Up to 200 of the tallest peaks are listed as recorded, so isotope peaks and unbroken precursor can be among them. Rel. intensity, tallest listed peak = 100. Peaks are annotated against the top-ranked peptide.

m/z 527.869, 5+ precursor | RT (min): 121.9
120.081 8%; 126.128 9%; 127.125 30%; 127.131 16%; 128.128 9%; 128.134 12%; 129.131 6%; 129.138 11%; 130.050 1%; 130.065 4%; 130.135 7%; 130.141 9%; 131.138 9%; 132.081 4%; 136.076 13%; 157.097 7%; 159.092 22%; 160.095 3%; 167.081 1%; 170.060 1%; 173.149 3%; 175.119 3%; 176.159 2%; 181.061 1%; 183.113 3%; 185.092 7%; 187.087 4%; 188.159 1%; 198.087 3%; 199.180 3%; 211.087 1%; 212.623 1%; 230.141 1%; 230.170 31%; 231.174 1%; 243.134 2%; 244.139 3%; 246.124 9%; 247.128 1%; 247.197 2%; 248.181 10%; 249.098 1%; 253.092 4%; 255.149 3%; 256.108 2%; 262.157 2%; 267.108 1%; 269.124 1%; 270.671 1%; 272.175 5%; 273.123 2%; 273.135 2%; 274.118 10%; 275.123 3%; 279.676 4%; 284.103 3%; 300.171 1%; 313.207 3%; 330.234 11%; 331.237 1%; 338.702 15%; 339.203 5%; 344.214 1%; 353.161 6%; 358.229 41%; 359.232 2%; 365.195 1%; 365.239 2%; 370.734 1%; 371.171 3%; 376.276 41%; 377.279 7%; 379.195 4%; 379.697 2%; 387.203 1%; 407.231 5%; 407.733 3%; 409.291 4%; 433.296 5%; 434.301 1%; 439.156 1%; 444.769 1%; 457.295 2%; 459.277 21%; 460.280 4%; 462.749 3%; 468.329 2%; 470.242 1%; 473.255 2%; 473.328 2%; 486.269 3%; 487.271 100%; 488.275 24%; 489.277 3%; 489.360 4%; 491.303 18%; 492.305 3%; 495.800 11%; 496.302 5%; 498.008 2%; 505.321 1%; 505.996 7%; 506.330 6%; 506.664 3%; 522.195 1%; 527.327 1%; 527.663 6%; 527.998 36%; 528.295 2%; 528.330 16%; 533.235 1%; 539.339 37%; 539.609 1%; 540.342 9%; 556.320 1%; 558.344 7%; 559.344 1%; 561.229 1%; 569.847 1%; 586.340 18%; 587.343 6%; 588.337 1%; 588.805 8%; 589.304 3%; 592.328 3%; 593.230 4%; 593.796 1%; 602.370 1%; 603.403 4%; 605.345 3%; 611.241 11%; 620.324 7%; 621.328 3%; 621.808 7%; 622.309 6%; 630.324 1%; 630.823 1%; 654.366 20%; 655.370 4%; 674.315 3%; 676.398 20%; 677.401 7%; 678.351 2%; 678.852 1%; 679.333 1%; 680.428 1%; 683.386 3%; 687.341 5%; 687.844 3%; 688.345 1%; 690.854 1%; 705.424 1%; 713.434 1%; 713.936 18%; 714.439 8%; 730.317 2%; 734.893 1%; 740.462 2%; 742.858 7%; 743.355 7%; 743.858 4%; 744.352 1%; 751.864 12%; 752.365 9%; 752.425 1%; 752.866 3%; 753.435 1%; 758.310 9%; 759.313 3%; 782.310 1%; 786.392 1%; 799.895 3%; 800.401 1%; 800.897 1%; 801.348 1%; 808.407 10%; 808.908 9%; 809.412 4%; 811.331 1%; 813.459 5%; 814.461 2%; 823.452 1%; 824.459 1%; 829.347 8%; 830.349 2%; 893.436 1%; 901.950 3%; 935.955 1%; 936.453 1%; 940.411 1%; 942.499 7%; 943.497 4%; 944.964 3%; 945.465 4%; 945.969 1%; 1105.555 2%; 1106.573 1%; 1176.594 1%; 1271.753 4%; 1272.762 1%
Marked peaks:
- tag reporter, 126.128
- tag reporter, 127.125
- tag reporter, 127.131
- tag reporter, 128.128
- tag reporter, 128.134
- tag reporter, 129.131
- tag reporter, 129.138
- tag reporter, 130.135
- tag reporter, 130.141
- tag reporter, 131.138
- Imm-Y, 136.076
- int PS-CO, 157.097
- Imm-W, 159.092
- Imm-W iso1, 160.095
- int PS-H2O, 167.081
- int PS, 185.092
- whole tag, 230.170
- whole tag iso1, 231.174
- int LE, 243.134
- int SW-CO, 246.124
- int HH-CO, 247.128
- int EH-H2O, 249.098
- int SW-H2O, 256.108
- int EH, 267.108
- int WL-CO, 272.175
- int SW, 274.118
- int HH, 275.123
- int WL, 300.171
- a1, 330.234
- a1 iso1, 331.237
- y3++, 338.702
- y3++ iso1, 339.203
- int PSW-H2O, 353.161
- b1, 358.229
- b1 iso1, 359.232
- int PSW, 371.171
- y1, 376.276
- y1 iso1, 377.279
- int SWL, 387.203
- y4++, 407.231
- y4++ iso1, 407.733
- a2, 459.277
- a2 iso1, 460.280
- y5-H2O++, 462.749
- b2-NH3, 470.242
- b2, 487.271
- b2 iso1, 488.275
- b2 iso2, 489.277
- y2, 539.339
- y2 iso1, 540.342
- a3, 558.344
- a3 iso1, 559.344
- b3, 586.340
- b3 iso1, 587.343
- y7++, 588.805
- y7++ iso1, 589.304
- y3, 676.398
- y3 iso1, 677.401
- b4, 683.386
- y4, 813.459
- y4 iso1, 814.461
- y5, 942.499
- y5 iso1, 943.497
- y6, 1105.555
- y7, 1176.594
Proposed sequence: [+229.1629]-QEVPSWLENM[+15.9949]AYEHHYK[+229.1629]
Estimated confidence: fairly high, 90%
Could also be: none
PTMs: a TMT 6/10/11-plex tag on the N-terminus, oxidation on M10 and a TMT 6/10/11-plex tag on K17
Molecular formula: C114[13C]8H177N27[15N]2O34S
Bonds covered: 11 of 16
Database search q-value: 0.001
Precursor neutral mass: 2634.309 Da

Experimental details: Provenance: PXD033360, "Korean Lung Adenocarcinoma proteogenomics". The sample derives from Homo sapiens. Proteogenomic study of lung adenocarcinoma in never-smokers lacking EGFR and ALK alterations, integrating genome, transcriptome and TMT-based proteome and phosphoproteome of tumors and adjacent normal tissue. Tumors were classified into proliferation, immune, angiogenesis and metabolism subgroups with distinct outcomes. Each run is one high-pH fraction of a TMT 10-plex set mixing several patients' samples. The sample: material: lung tissue; clinical group: never-smoker lung adenocarcinoma without EGFR or ALK alteration; extract: tryptic peptides, high-pH reversed-phase fraction, global proteome; fraction: 14. The protease here was trypsin. Fragmentation: HCD; instrument: Q Exactive.